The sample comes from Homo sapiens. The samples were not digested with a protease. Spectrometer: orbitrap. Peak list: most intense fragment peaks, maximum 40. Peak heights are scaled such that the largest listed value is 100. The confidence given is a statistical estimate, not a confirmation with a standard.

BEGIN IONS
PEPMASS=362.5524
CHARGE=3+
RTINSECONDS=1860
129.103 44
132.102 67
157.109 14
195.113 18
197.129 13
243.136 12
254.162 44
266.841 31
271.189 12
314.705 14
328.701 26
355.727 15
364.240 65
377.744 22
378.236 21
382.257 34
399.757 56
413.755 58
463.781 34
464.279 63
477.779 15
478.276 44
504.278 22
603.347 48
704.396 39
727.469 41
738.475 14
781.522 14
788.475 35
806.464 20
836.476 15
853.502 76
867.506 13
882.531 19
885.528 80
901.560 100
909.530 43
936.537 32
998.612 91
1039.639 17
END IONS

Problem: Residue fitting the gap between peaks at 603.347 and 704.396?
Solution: Gap 101.049: threonine (T), residue mass 101.048.

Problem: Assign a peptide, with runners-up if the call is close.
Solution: {"RPKTVRDTL": 0.99}

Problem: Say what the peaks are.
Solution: y1 132.102; b2 254.162; b3 382.257; b8^2 477.779; y4 504.278; y5 603.347; y6 704.396; b6 738.475; b7-NH3 836.476; b7 853.502; b8-H2O 936.537